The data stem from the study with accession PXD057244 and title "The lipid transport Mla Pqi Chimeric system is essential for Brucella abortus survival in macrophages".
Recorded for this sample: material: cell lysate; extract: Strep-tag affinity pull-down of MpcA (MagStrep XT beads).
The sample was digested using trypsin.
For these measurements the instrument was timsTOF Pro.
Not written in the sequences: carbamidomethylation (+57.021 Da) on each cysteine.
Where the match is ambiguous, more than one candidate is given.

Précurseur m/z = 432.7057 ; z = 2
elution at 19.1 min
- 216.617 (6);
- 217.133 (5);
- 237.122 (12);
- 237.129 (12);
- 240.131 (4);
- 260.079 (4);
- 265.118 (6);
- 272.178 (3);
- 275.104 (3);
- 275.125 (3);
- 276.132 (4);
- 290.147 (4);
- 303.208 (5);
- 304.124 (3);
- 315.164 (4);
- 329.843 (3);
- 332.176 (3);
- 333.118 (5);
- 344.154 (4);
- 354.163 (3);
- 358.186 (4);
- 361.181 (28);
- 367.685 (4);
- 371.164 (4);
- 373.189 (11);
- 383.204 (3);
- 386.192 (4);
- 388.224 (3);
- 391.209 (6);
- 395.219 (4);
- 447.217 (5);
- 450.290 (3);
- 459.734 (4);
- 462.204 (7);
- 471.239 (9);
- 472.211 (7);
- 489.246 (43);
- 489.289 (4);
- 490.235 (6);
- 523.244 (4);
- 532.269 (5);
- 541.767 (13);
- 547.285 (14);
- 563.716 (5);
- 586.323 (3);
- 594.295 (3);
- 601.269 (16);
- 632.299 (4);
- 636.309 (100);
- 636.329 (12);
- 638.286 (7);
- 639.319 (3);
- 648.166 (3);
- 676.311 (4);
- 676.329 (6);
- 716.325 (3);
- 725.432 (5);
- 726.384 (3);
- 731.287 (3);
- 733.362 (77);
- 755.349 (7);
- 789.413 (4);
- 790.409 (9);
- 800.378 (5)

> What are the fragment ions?
y2+ +DR at 290.147 | y3+ +A at 361.181 | y4+ +Q at 489.246 | y5+ +F at 636.309 | y6+ +P at 733.362 | y3-NH3+ at 344.154 | y4-H2O+ at 471.239 | y4-NH3+ at 472.211 | y6-NH3+ at 716.325 | y6-H2O++ at 358.186 | internal-FQ at 276.132 | internal-PFQ at 373.189

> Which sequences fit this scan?
MPFQADR
Match confidence: 0.99